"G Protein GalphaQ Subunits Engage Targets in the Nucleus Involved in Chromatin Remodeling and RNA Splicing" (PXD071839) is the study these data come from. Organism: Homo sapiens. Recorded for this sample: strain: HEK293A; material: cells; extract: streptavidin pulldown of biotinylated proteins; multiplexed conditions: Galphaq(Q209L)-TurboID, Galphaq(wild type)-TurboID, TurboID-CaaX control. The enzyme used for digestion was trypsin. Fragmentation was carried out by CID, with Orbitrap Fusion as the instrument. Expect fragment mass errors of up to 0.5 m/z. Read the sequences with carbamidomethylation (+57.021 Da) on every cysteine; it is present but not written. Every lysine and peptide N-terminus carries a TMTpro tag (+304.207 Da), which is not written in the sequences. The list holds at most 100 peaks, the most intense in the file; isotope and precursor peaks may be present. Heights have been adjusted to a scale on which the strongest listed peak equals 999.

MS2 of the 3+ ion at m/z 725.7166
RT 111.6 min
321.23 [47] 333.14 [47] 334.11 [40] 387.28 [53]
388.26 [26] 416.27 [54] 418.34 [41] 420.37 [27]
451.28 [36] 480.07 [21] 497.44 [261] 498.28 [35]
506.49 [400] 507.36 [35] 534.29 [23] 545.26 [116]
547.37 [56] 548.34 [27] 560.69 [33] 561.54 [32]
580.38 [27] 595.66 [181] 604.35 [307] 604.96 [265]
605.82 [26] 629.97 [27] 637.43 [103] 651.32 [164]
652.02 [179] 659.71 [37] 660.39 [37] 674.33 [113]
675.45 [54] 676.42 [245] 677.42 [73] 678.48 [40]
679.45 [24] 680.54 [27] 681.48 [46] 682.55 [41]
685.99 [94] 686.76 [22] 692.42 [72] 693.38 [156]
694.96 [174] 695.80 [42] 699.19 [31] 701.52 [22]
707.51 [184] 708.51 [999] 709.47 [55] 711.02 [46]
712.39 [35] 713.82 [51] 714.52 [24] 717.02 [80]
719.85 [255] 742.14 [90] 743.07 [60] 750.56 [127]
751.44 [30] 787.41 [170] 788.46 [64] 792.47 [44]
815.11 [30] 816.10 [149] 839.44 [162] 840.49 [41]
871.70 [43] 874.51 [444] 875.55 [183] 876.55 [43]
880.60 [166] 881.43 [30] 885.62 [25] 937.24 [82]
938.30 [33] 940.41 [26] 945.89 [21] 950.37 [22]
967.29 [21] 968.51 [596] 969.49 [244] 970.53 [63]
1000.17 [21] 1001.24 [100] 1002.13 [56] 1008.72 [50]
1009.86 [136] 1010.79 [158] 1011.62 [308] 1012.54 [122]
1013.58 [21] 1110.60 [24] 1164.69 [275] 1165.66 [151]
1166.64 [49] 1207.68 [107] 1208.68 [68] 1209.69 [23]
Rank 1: IEEYEPVHSLEELQR, near certain
Molecular formula: C90[13C]7H152N22[15N]2O32 | Calculated mass: 2174.1180 Da | Precursor error: +4.6 ppm | Intensity explained: 58% | Bond coverage: 14 of 14 | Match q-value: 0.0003 | Taxon: Homo sapiens | Measured neutral mass: 2174.128 Da | Order not shown by the fragments: none
Fragment ions: 416.27: y3, 418.34: b1, 497.44: y8-H2O 2+, 506.49: y8 2+, 545.26: y4, 547.37: b2, 548.34: b2 iso1, 604.35: y10 2+, 651.32: b8 2+, 674.33: y5, 675.45: y5 iso1, 676.42: b3, 677.42: b3 iso1, 685.99: b9-H2O 2+, 694.96: b9 2+, 719.85: precursor-H2O 3+, 750.56: y12 2+, 787.41: y6, 788.46: y6 iso1, 816.10: b11 2+, 839.44: b4, 840.49: b4 iso1, 874.51: y7, 875.55: y7 iso1, 880.60: b12 2+, 937.24: b13 2+, 968.51: b5, 969.49: b5 iso1, 1001.24: b14 2+, 1011.62: y8, 1012.54: y8 iso1, 1110.60: y9, 1164.69: b7, 1165.66: b7 iso1, 1207.68: y10, 1208.68: y10 iso1